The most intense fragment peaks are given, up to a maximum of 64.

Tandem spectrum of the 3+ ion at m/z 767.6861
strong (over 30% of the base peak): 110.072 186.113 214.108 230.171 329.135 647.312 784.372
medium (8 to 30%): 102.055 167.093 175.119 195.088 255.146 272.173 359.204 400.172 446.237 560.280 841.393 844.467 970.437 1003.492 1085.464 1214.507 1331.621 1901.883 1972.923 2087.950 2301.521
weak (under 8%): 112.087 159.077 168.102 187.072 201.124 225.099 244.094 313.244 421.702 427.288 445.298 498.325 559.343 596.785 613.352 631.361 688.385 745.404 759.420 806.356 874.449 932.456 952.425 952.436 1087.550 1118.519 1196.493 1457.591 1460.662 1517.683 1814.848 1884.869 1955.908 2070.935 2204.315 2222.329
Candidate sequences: {"(tmt)-IDASK(succ)NEEDEGHSNSSPR": "90%"}
Modifications: a TMT 6/10/11-plex tag on the N-terminus and succinylation on K5; Elemental formula: C89[13C]4H146N27[15N]O40; Calculated mass: 2300.0356 Da; Explained intensity: 54%; Bond coverage: 12 of 17; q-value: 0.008; Taxon: Homo sapiens; Measured neutral mass: 2300.036 Da
Peak annotations:
647.312: y6
110.072: imm(H)
230.171: tag ion
784.372: y7
970.437: y9
841.393: y8
560.280: y5
255.146: y2-NH3
1085.464: y10
175.119: y1
272.173: y2
446.237: y4
1214.507: y11
1331.621: b9
102.055: imm(E)
167.093: int. GH-CO
195.088: int. GH
359.204: y3
844.467: b5
1196.493: y11-H2O
159.077: int. AS
1457.591: y13
952.425: y9-H2O
1087.550: b7
1517.683: b11
187.072: int. DA
112.087: imm(R-NH3)
225.099: int. HS
1460.662: b10
244.094: int. NE

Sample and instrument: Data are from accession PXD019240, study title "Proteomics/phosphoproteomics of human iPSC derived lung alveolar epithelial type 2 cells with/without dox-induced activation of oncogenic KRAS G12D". Species sampled: Homo sapiens. The sample: strain: iPSC line with NKX2-1 GFP and SFTPC tdTomato reporters; material: iPSC-derived alveolar epithelial type 2 cells; genotype: doxycycline-inducible KRAS G12D in AAVS1; extract: whole proteome; tmt mix: doxycycline vs vehicle. Protein cleavage by trypsin. The mass spectrometer was Q Exactive HF-X. Processing: isotope clusters collapsed and converted to charge 1; other peaks left as measured.